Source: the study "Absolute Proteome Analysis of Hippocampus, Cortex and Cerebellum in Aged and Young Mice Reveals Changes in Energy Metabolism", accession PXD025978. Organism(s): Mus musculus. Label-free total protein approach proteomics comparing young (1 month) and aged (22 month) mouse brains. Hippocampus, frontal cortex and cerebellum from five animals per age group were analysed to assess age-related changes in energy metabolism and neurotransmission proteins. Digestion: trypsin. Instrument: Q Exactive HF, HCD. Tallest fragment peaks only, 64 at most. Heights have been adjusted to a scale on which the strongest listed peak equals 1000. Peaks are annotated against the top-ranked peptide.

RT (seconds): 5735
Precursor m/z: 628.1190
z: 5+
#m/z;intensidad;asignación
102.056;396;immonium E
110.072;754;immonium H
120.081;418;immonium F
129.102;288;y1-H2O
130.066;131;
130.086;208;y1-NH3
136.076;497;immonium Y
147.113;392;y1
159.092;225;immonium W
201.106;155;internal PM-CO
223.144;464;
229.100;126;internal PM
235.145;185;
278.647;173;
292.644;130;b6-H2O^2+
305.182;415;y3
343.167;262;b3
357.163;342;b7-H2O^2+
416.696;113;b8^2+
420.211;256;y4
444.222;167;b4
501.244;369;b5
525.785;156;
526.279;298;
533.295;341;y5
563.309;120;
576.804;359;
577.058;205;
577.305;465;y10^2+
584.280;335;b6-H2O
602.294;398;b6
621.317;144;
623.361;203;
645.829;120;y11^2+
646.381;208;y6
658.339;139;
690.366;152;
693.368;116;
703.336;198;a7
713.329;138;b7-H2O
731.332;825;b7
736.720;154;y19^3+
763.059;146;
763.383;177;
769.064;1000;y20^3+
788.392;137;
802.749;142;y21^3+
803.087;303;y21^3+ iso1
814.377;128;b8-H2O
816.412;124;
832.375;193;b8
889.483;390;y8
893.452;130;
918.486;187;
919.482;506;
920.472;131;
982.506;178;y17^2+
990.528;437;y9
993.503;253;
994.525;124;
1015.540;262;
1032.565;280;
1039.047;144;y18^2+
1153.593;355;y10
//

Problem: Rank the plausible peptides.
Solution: REGTGTETPMIGDRVFVHYTGWLLDGTK [near certain, 99%]

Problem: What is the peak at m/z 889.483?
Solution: m/z 889.483, ion y8, the last 8 residues (GWLLDGTK), charge 1+.

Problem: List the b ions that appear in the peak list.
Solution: b3, b4, b5, b6, b7 and b8.

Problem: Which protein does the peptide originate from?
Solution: Peptidyl-prolyl cis-trans isomerase FKBP4 (Fkbp4, P30416), residues 39 to 66.